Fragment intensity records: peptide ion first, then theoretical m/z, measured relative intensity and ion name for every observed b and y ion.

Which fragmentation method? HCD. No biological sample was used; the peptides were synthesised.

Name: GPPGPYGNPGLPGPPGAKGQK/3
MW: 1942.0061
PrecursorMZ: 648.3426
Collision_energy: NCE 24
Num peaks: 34
136.074 1 imm Y
147.113 1 y1+
155.081 29 b2+
252.134 5 b3+
309.156 8 b4+
332.193 1 y3+
343.203 1 y7++
391.730 18 y8++
406.208 1 b5+
420.240 2 y9++
468.767 100 y10++
525.309 2 y11++
531.325 1 y5+
569.272 2 b6+
588.346 1 y6+
602.346 4 y13++
626.293 1 b7+
659.367 1 y14++
685.399 5 y7+
687.878 1 y15++
740.336 4 b8+
769.410 1 y16++
782.452 6 y8+
817.936 12 y17++
839.473 4 y9+
846.447 11 y18++
894.410 13 b10+
894.973 64 y19++
898.958 1 b20++
936.526 21 y10+
1007.495 18 b11+
1049.610 1 y11+
1161.569 2 b13+
1203.684 1 y13+

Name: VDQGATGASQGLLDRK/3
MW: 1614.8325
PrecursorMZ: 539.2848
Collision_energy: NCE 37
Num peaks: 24
147.113 19 y1+
152.111 5 y2++
215.103 34 b2+
303.214 56 y2+
343.161 8 b3+
351.219 4 y6++
418.241 29 y3+
458.764 20 y8++
494.283 11 y9++
522.793 45 y10++
531.325 53 y4+
573.317 66 y11++
608.836 11 y12++
637.347 37 y13++
644.409 22 y5+
701.430 100 y6+
758.889 8 y15++
829.489 30 y7+
916.521 71 y8+
987.558 22 y9+
1044.580 49 y10+
1145.627 32 y11+
1216.664 7 y12+
1273.686 13 y13+

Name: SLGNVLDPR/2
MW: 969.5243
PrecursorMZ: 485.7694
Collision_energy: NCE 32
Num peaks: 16
175.119 4 y1+
201.123 11 b2+
250.645 1 y4++
258.145 3 b3+
272.172 100 y2+
300.179 1 y5++
372.188 3 b4+
387.199 2 y3+
471.256 3 b5+
500.283 5 y4+
584.340 1 b6+
599.351 3 y5+
699.367 1 b7+
713.394 2 y6+
770.416 17 y7+
883.500 1 y8+

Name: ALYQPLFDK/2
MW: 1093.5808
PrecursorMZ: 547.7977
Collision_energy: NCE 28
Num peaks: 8
147.113 43 y1+
185.128 22 b2+
348.192 8 b3+
409.208 8 y3+
619.345 100 y5+
686.387 10 b6+
747.404 14 y6+
910.467 62 y7+

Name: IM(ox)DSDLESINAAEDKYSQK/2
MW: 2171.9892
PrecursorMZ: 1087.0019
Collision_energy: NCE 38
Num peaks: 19
147.113 25 y1+
261.127 82 b2+
275.171 14 y2+
362.203 85 y3+
376.154 52 b3+
463.186 20 b4+
525.267 82 y4+
578.213 81 b5+
653.362 100 y5+
691.297 15 b6+
768.389 59 y6+
820.339 5 b7+
897.431 40 y7+
968.468 42 y8+
1039.505 39 y9+
1153.548 55 y10+
1266.632 15 y11+
1353.664 33 y12+
1482.707 7 y13+